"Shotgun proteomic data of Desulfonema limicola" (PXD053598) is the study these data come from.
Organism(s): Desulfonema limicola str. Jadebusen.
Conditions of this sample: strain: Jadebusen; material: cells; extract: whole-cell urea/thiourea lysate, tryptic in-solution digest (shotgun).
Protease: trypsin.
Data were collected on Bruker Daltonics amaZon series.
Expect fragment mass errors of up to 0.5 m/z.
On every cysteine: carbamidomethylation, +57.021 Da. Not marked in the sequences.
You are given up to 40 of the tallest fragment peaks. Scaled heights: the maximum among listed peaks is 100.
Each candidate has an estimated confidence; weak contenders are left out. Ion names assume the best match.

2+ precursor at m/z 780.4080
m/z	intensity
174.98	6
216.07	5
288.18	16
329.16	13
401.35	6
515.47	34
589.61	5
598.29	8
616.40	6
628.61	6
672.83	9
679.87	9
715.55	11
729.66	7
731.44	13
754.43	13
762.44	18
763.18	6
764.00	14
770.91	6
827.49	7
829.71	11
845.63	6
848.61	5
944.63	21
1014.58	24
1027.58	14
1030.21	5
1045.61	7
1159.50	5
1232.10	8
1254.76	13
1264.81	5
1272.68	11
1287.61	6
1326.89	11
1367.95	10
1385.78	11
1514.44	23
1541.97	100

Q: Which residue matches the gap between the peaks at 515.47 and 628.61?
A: The spacing comes out at 113.14. That corresponds to leucine or isoleucine (L/I), residue mass 113.08.

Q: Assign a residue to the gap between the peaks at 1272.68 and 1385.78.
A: The spacing comes out at 113.10. That corresponds to leucine or isoleucine (L/I), residue mass 113.08.

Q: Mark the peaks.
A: {"y2": 288.18, "y3": 401.35, "y4": 515.47, "y5": 628.61, "y6": 715.55, "y7": 829.71, "y8": 944.63, "y12++": 672.83, "b2": 216.07, "b3": 329.16, "b6": 616.40, "b7": 731.44, "b8": 845.63, "b10": 1045.61, "b11": 1159.50, "b12": 1272.68, "b13": 1385.78, "y12-H2O": 1326.89, "b6-H2O": 598.29, "b8-H2O": 827.49, "b10-H2O": 1027.58, "b12-H2O": 1254.76}

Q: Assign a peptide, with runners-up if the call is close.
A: TNLTDADNSLNILR
Certainty: 99%
Other candidates: none found

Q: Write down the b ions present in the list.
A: b2, b3, b6, b7, b8, b10, b11, b12 and b13.